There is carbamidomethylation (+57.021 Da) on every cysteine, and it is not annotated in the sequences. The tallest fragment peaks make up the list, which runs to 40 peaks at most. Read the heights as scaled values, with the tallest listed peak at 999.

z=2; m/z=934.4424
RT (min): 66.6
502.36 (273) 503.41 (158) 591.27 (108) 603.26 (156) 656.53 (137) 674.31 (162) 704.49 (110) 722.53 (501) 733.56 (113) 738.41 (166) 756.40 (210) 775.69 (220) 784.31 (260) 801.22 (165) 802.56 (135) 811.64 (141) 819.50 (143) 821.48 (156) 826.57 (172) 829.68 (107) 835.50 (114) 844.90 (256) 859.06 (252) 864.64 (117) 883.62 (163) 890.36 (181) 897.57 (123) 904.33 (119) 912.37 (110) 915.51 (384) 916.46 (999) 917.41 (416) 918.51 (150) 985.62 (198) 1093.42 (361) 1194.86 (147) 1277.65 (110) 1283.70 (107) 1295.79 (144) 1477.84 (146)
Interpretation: AIADTTTTSADQTSLGSLD
P(correct): 0.90
Next best: none
PTMs: none | Molecular formula: C75H126N20O35 | Monoisotopic mass: 1866.8694 Da | Precursor mass error: +0.4 ppm | Share of listed intensity explained: 25% | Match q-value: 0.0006 | Peptide ends: one end was not made by the enzyme
Labelled peaks:
ion	m/z
y6	591.27
b7-H2O	656.53
b7	674.31
b8	775.69
y8-H2O	802.56
b10-H2O	915.51
y11	1093.42
y12	1194.86
b13	1277.65
y13	1295.79
b15	1477.84

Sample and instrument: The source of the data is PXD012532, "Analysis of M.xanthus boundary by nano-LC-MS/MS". The material is from Myxococcus xanthus DK 1622. Colony cells at interaction zone scraped from CTT agar, sonicated in PBS, reduced/alkylated, filter desalted, trypsin in-solution digest, ZipTip C18; nano-LC C18 (Reprosil) 120 min gradient, LTQ Orbitrap Velos Pro, DDA top10 CID. Sample conditions: strain: DK1622; material: colony cells from interaction zone; medium: CTT agar (1.5%); pairing: wild type with wild type (non-boundary); genotype: wild type. The protein sample was treated with trypsin for digestion. Spectra were recorded on LTQ Orbitrap Velos using CID fragmentation. Fragment m/z values are accurate only to about 0.5.